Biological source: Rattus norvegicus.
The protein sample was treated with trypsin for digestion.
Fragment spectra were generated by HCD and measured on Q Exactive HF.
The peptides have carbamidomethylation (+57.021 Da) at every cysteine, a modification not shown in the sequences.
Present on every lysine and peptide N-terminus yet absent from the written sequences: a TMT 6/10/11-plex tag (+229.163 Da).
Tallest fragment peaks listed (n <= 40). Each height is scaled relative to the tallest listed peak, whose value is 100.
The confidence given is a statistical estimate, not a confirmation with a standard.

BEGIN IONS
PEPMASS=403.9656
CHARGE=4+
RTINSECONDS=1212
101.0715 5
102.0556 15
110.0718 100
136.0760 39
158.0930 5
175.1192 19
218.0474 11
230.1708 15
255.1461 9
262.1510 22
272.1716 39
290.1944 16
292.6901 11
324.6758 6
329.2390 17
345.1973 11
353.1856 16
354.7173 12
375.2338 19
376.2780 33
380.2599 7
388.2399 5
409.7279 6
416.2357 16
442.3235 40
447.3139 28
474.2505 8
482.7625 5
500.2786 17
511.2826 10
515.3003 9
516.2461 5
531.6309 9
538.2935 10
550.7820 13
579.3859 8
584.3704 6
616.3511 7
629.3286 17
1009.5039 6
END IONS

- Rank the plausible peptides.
  GSHHGLEQYLSR
Estimated confidence: 0.99

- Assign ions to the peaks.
  * 101.0715 = imm Q
* 102.0556 = imm E
* 110.0718 = imm H
* 136.0760 = imm Y
* 158.0930 = y1-NH3
* 175.1192 = y1
* 230.1708 = intact tag
* 262.1510 = y2
* 324.6758 = b4++
* 353.1856 = b5++
* 375.2338 = y3
* 409.7279 = b6++
* 474.2505 = b7++
* 511.2826 = b3
* 538.2935 = y4

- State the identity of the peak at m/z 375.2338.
  The ion y3 accounts for m/z 375.2338: the last 3 residues (LSR), charge 1+.

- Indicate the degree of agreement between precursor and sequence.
  Calculation gives m/z 403.9653, hence an error of +0.8 ppm.